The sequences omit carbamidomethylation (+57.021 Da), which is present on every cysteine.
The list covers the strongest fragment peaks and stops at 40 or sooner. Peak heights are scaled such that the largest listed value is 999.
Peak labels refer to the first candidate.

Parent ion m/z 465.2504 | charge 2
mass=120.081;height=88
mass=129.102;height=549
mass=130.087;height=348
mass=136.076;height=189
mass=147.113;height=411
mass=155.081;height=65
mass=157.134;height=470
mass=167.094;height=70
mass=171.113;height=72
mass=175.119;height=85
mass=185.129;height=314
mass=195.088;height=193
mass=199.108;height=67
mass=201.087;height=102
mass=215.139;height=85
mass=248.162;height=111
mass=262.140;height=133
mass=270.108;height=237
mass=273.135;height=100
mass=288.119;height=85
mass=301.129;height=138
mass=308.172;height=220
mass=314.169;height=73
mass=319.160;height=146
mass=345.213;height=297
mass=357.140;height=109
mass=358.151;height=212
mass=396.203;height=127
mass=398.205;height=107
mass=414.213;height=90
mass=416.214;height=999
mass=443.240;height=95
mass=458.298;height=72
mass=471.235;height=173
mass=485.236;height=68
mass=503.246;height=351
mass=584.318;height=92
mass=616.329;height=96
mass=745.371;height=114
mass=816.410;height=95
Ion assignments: y1 (147.113); y2 (262.140); y3 (319.160); y4 (416.214); y5 (503.246); y6 (616.329); y7 (745.371); y8 (816.410); b2 (185.129); b3 (314.169); y1-H2O (129.102); y1-NH3 (130.087); y4-H2O (398.205); y5-H2O (485.236); a2 (157.134); internal PG (155.081); internal AE (201.087); internal PGD (270.108); internal SPGD (357.140)
Best hit: LAEISPGDK
Conf.: confident, 99%
Alternatives: none
PTMs: none
Elemental formula: C40H68N10O15
Precursor mass error: -0.3 ppm
Explained intensity: 64%
Bonds covered: 8 of 8
Protein match: Ribonuclease 3 (rnc, B4F047)
Precursor neutral mass: 928.486 Da
Stretches of unproven order: none
Likely co-fragmented peptide: LGHYLPTK/2 at m/z 464.77, with b2 (171.113); y2 (248.162); b3 (308.172); y3 (345.213); y4 (458.298); b4 (471.235); b5 (584.318)

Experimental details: Organisms in this study: Candida albicans and Proteus mirabilis HI4320. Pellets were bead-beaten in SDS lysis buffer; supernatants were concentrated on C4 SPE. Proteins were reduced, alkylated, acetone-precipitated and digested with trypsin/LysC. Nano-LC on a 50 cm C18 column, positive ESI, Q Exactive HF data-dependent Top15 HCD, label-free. Conditions of this sample: strain: HI4320; medium: KBM cell culture medium; treatment: none (unconditioned medium); time: 5 h. Proteins were digested with trypsin. Measured on Q Exactive HF.